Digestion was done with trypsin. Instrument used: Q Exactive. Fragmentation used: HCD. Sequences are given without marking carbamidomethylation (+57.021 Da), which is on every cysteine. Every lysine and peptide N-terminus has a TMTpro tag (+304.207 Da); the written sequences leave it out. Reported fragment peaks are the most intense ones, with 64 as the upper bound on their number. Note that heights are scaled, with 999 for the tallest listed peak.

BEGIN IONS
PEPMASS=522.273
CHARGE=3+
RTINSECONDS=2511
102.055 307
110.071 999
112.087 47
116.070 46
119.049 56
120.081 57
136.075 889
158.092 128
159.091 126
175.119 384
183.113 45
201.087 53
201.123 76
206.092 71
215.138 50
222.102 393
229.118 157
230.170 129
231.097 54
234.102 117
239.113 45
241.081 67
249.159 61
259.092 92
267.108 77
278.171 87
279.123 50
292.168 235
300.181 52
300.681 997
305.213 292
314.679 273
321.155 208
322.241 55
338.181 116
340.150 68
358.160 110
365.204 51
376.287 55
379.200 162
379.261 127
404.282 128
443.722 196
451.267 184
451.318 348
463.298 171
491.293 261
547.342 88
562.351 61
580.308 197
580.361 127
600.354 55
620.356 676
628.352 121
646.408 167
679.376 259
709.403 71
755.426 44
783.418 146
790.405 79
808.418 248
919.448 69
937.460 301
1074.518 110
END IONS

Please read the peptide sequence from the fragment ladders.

Given a precursor m/z of 522.273 and a charge of 3+, the neutral mass equals 1563.797 Da.

Reading from the C-terminal end, the y series starts at water plus a proton (19.018):
y1 175.119: +156.101 = R
y2 338.181: +163.062 = Y
y3 451.267: +113.086 = L/I
y4 580.308: +129.041 = E
y5 679.376: +99.068 = V
y6 808.418: +129.042 = E
y7 937.460: +129.042 = E
y8 1074.518: +137.058 = H
End of the y ladder to MH+: 490.29 = W with the terminal +304.21

b fragments, read from the N-terminus, starting with one proton (1.007):
b1 491.293: +490.286 = W with the terminal +304.21
b2 628.352: +137.059 = H

WHEEVEIYR is the matched peptide, and its calculated mass is 1563.801 Da. These steps cannot tell L from I.

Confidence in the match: 99%
Fragment matches: E immonium (102.055); H immonium (110.071); R-NH3 immonium (112.087); Y immonium (136.075); y1-NH3 (158.092); W immonium (159.091); y1 (175.119); int. EV-CO (201.123); int. EV (229.118); int. EE-CO (231.097); int. HE-CO (239.113); int. EE-H2O (241.081); int. EE (259.092); int. HE (267.108); cleaved tag (305.213); b2²⁺ (314.679); y2-NH3 (321.155); y2 (338.181); int. EEV-H2O (340.150); int. EEV (358.160); b3²⁺ (379.200); b4²⁺ (443.722); y3 (451.267); a1 (463.298); b1 (491.293); y4 (580.308); a2 (600.354); b2 (628.352); y5 (679.376); y6-H2O (790.405); y6 (808.418); y7-H2O (919.448); y7 (937.460); y8 (1074.518)